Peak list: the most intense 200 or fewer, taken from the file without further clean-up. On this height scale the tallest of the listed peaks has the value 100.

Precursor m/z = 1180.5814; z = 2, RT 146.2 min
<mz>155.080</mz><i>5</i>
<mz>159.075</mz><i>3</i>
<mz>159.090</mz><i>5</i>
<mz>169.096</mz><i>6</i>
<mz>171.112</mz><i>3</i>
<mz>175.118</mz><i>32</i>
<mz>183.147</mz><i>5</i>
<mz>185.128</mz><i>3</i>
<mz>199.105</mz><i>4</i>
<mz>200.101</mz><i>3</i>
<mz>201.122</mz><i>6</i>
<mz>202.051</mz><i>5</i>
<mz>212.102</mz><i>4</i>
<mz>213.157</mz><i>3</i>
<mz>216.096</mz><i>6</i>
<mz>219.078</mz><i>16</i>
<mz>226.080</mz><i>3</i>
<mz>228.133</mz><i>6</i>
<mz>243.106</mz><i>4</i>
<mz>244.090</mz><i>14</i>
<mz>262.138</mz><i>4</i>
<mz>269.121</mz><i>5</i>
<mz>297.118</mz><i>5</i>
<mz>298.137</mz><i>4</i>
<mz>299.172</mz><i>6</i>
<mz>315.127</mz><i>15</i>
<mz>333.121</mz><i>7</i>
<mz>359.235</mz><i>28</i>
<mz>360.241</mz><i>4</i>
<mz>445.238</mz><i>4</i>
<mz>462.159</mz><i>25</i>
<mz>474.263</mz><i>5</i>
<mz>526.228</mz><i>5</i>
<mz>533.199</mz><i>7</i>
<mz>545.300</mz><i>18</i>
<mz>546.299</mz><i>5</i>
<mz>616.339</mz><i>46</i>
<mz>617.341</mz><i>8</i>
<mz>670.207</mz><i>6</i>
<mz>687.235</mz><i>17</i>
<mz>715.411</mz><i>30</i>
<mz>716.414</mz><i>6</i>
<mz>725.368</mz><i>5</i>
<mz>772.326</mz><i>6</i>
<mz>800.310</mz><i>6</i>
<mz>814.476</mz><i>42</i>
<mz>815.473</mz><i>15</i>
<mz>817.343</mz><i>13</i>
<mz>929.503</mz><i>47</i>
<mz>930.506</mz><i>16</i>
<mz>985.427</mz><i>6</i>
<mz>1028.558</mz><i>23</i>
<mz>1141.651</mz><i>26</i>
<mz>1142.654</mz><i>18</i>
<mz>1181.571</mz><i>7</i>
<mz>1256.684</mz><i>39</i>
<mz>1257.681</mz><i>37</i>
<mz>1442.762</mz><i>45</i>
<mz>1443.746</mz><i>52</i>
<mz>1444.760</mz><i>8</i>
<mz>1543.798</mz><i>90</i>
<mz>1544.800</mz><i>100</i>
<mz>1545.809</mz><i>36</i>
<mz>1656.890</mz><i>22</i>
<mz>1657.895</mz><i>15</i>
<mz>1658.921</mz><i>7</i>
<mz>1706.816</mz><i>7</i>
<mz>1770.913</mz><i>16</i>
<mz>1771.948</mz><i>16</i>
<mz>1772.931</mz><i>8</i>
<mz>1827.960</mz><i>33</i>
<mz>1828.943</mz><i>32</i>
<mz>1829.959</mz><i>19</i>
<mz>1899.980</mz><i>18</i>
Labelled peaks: none
Likeliest peptide: unassigned

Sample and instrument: The peptides result from digestion with trypsin. MS used: Q Exactive.